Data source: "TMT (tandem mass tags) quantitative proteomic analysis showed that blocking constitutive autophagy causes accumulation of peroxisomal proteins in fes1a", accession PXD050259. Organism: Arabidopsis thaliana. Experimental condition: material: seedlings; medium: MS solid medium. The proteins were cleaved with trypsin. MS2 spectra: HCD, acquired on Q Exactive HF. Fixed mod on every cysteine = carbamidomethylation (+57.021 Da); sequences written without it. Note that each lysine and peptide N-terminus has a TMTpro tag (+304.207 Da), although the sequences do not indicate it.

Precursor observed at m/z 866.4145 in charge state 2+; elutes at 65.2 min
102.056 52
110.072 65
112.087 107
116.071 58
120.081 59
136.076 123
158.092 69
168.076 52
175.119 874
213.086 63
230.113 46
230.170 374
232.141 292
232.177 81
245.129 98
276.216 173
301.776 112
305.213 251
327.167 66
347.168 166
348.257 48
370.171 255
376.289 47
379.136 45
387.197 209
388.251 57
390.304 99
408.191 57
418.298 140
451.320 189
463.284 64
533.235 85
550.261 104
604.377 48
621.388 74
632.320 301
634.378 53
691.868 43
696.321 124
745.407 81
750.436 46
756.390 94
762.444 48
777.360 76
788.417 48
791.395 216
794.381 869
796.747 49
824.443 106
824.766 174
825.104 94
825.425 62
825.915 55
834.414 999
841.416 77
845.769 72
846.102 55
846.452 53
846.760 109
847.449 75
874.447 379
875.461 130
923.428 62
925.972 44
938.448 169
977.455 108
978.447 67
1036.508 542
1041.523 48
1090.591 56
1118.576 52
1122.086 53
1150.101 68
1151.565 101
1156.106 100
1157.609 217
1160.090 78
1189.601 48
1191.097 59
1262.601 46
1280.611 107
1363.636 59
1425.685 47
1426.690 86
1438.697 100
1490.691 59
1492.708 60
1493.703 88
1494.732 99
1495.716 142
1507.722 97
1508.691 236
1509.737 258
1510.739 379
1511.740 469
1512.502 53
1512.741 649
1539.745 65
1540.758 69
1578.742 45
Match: M(+15.99)EDLEPFYPDR, 99%
Formula: C71[13C]7H115N15[15N]2O25S; Calculated monoisotopic mass: 1730.8146 Da; Mass error: -0.1 ppm; Intensity explained: 43%; Cleavages seen: 6 of 10; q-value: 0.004; Measured neutral mass: 1730.814 Da
Matched peaks: 102.056 is imm(E) | 112.087 is imm(R-17) | 120.081 is imm(F) | 136.076 is imm(Y) | 158.092 is y1-17 | 175.119 is y1 | 305.213 is cleaved tag | 370.171 is y3-17 | 387.197 is y3 | 408.191 is int. PFY | 533.235 is y4-17 | 550.261 is y4 | 632.320 is b3-64 | 696.321 is b3 | 745.407 is b4-64 | 777.360 is y6-17 | 791.395 is b4-18 | 794.381 is y6 | 834.414 is precursor-64^2 | 874.447 is b5-64 | 923.428 is y7 | 938.448 is b5 | 1036.508 is y8 | 1493.703 is b10-64